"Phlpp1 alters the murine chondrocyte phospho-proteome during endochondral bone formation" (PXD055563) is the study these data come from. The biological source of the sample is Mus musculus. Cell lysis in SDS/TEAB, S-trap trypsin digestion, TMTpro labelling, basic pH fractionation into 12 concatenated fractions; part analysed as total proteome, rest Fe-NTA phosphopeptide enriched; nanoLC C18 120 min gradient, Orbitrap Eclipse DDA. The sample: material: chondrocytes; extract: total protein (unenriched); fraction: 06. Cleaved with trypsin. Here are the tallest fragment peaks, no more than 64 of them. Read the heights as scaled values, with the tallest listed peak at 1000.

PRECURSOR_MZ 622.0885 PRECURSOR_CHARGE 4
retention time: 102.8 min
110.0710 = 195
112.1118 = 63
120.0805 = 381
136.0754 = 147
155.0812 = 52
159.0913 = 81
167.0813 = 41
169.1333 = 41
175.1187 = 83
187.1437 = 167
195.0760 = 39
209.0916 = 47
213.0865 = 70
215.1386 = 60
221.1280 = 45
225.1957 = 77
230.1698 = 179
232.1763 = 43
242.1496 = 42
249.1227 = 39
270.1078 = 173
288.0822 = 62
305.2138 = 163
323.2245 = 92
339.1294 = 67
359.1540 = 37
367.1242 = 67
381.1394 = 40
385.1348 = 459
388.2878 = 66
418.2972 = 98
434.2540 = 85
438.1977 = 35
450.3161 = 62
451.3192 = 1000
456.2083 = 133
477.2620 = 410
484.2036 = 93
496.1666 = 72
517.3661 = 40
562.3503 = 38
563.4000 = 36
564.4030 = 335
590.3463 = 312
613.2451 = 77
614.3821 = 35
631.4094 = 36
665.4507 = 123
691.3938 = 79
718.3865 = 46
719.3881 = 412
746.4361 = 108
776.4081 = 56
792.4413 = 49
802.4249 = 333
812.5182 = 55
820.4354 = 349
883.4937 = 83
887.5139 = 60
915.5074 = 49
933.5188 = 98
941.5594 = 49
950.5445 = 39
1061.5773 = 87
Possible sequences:
1. [TMTpro]-GDLETLQPGDDVEFTIK[TMTpro], firm
Mods: a TMTpro tag on the N-terminus and a TMTpro tag on K17
Molecular formula: C98[13C]14H179N21[15N]4O37
Calculated mass: 2484.3245 Da
Precursor mass error: +0.2 ppm
Cleavages seen: 11 of 16
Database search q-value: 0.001
Protein match: Cold shock domain-containing protein E1 (Csde1, Q91W50)
Residues: 218-234
Observed mass: 2484.325 Da
Order taken from the database: G1-D2, P8-V12
Labelled peaks:
- 451.3192: y1
- 385.1348: internal PGDD
- 719.3881: b4
- 477.2620: b2
- 120.0805: immonium F
- 820.4354: b5
- 564.4030: y2
- 802.4249: b5-H2O
- 590.3463: b3
- 270.1078: internal PGD
- 187.1437: internal TL-CO
- 305.2138: cleaved tag
- 665.4507: y3
- 933.5188: b6
- 484.2036: internal PGDDV
- 1061.5773: b7
- 691.3938: a4
- 613.2451: internal PGDDVE
- 288.0822: internal GDD
- 215.1386: internal TL
- 812.5182: y4
- 155.0812: internal PG
- 792.4413: a5
- 941.5594: y5
- 915.5074: b6-H2O
- 221.1280: internal FT-CO
- 242.1496: internal LQ
- 249.1227: internal FT
- 562.3503: a3